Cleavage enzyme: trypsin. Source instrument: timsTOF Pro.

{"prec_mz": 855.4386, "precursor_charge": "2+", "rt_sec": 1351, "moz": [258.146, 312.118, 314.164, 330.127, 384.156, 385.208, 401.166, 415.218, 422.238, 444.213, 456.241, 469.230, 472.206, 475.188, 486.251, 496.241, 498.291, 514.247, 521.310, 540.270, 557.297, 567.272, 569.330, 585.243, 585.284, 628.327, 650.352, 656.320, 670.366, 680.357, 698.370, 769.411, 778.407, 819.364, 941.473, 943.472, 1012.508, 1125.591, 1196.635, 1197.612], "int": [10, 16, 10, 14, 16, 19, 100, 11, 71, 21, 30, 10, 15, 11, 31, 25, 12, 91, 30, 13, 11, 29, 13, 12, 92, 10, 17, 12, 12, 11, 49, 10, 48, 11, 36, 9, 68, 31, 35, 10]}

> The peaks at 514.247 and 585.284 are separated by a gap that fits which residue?
The match is alanine (A): gap 71.037, residue mass 71.037.

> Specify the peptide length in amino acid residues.
Its length is 15 residues.

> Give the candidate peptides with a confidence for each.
{"EAEAIAIAYQEVFQK": "high"}

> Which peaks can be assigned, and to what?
{"y2-NH3": 258.15, "b3-H2O": 312.12, "b3": 330.13, "internal AEAI": 385.21, "b4": 401.17, "y3": 422.24, "b5-H2O": 496.24, "b5": 514.25, "y4": 521.31, "b6-H2O": 567.27, "b6": 585.28, "y5": 650.35, "b7-H2O": 680.36, "b7": 698.37, "b8": 769.41, "y6": 778.41, "y7": 941.47, "y8": 1012.51, "y9": 1125.59, "y10": 1196.64}

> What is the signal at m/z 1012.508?
For m/z 1012.508, the assignment is y8: the last 8 residues (AYQEVFQK), charge 1+.